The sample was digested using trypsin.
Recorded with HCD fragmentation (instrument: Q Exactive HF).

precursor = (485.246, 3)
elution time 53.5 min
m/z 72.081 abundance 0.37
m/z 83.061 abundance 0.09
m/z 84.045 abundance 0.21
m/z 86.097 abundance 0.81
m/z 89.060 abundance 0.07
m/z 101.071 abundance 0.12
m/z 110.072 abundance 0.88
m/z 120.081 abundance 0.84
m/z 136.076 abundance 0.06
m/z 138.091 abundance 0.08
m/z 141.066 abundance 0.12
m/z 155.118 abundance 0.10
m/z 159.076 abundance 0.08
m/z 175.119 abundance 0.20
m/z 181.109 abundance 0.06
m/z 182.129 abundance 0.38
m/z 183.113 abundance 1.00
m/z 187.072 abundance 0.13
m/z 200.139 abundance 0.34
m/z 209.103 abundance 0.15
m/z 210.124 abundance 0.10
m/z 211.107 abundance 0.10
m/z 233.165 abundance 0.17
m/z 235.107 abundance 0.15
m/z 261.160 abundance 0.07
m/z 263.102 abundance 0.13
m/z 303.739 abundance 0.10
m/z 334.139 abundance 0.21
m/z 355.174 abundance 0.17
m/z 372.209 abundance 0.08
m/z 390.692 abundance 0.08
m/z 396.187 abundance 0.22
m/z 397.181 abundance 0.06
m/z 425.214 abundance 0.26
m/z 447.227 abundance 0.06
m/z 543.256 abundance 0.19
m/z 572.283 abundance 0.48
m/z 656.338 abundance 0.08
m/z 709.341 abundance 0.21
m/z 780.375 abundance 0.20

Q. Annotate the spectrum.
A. y1 +R = 175.119; y3 +SY = 425.214; y4 +F = 572.283; y5 +H = 709.341; y5++ = 355.174; y6 +A = 780.375; y6++ = 390.692; b2-H2O = 210.124; b2-NH3 = 211.107; b4-H2O = 396.187; b5-H2O = 543.256; b6-H2O = 656.338; a1 = 101.071; a2 = 200.139; int AD-CO = 159.076; int AH-CO = 181.109; int AD = 187.072; int AH = 209.103; int FI-CO = 233.165; int FS = 235.107; int FI = 261.160; int DF = 263.102; int ADF = 334.139; int ADFI = 447.227; imm(V) = 72.081; imm(Q-NH3) = 84.045; imm(L/I) = 86.097; imm(H) = 110.072; imm(F) = 120.081; imm(Y) = 136.076

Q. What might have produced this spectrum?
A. QVADFIAHFSYR
Conf.: 0.99
Other contenders: none found

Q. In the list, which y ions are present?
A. y1, y3, y4, y5 and y6.

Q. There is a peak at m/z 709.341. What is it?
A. m/z 709.341 is assigned as y5, that is, the last 5 residues (HFSYR), charge 1+.

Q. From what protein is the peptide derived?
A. Glucose-6-phosphate 1-dehydrogenase (zwf, A0ABN9YYD4), residues 71 to 82.